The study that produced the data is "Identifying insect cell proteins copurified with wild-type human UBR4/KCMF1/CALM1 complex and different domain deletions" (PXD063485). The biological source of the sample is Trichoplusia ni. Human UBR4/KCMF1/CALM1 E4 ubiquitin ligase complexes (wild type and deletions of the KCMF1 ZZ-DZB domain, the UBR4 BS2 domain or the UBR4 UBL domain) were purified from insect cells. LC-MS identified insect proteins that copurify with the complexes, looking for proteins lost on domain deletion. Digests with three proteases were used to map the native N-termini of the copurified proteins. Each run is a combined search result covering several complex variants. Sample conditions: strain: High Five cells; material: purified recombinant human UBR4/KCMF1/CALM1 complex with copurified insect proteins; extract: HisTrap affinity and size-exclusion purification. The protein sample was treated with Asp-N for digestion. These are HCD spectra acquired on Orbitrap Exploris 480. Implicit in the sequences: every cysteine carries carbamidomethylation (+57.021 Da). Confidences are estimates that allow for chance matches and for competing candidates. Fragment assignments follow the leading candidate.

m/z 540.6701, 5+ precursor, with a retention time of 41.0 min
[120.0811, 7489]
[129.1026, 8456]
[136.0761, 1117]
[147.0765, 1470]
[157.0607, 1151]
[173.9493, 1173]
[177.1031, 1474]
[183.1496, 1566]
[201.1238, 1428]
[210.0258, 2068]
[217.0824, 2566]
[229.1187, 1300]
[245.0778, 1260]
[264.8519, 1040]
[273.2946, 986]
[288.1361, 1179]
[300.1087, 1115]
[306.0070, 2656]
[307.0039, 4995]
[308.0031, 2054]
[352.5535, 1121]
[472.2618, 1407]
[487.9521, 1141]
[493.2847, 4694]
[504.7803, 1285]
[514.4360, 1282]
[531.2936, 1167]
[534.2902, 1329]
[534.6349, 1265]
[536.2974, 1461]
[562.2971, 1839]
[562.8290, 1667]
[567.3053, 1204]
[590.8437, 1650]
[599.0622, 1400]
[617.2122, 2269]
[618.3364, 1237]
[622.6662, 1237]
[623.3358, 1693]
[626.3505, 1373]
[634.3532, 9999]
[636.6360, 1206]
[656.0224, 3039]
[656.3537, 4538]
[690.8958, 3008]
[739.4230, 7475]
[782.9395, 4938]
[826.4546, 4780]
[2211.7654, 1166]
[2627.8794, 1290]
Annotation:
imm(F)	120.0811
internal LS	201.1238
a2	217.0824
b2	245.0778
y13 3+	493.2847
y10 2+	590.8437
b6	617.2122
y11 2+	634.3532
y12 2+	690.8958
y13 2+	739.4230
y14 2+	782.9395
y15 2+	826.4546
Match: DENGNSVQGFSSPLSGSSQHKKPRR (highly likely, 90%)
Mods: none
Molecular formula: C111H179N39O40
Calculated mass: 2698.3172 Da
Precursor error: -1.1 ppm
Backbone bonds with an ion: 8 of 24
Neutral mass: 2698.314 Da
Termini: one end was not made by the enzyme
Stretches of unproven order: D1-E2, N3-S6, V7-F10, G16-R25